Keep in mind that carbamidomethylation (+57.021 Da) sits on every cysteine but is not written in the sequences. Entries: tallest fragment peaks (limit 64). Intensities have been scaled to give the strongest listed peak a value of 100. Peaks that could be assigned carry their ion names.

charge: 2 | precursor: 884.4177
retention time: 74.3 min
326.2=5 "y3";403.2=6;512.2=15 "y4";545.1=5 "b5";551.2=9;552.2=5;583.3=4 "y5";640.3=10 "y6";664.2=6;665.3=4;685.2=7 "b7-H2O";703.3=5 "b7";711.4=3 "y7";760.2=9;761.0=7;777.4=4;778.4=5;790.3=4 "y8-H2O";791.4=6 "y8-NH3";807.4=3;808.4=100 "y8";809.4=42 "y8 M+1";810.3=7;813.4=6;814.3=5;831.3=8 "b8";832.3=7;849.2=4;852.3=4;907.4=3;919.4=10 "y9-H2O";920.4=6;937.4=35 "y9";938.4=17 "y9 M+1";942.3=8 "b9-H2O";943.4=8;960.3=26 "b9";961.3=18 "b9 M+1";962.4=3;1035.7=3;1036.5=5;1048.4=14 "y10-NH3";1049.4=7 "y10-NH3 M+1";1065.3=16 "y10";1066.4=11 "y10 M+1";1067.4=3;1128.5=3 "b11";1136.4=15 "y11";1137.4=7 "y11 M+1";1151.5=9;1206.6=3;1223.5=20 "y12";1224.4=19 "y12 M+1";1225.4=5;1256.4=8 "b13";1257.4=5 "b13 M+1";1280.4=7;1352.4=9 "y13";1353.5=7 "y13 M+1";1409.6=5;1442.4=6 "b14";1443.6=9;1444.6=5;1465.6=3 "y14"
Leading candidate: AACLESAQEPAGAWGNK(+8) (prob. 99%)
Mods: a heavy SILAC label on K17 | Molecular formula: C68[13C]6H114N20[15N]2O26S | Error: +4.0 ppm | Species: Homo sapiens | Precursor neutral mass: 1766.821 Da | Order not shown by the fragments: A1-C3, G15-K17

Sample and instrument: This one is from Homo sapiens. Sample details: strain: RPE-1; material: cell lysate; extract: GFP nanotrap immunoprecipitation; silac channels: GFP (light), GFP-SNX3 (medium), GFP-SNX12 (heavy). Proteins were subjected to digestion with trypsin. Recorded with CID fragmentation (instrument: LTQ Orbitrap Velos). Low-resolution MS/MS; allow 0.5 m/z on fragment masses.